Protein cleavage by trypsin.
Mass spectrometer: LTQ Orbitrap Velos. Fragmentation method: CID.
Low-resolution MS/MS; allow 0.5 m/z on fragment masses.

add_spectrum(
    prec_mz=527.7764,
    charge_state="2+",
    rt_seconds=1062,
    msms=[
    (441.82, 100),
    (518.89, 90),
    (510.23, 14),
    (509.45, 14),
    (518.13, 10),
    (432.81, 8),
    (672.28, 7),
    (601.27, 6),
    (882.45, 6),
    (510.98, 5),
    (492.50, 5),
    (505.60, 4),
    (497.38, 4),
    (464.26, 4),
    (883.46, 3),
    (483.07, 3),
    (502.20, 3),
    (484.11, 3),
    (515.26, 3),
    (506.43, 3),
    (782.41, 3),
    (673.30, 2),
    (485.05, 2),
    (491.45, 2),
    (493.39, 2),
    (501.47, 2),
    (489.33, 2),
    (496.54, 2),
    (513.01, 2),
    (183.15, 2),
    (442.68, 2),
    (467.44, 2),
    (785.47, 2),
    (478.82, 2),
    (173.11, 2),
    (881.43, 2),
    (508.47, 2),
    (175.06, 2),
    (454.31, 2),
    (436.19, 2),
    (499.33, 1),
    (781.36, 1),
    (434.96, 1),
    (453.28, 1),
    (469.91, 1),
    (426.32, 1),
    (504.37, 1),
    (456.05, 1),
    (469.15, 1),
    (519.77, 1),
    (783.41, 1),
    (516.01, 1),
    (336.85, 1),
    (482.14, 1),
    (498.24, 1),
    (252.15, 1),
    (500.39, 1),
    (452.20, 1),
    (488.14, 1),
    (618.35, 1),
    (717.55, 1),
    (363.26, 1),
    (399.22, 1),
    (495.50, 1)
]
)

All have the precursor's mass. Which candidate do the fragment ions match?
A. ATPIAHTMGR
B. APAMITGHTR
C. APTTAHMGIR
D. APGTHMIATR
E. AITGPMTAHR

A fits best.

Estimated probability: 99%
Fragment annotation: 441.82 y8(2+), 464.26 y4, 492.50 y9(2+), 518.89 precursor-H2O(2+), 601.27 y5, 672.28 y6, 673.30 y6 M+1, 882.45 y8, 883.46 y8 M+1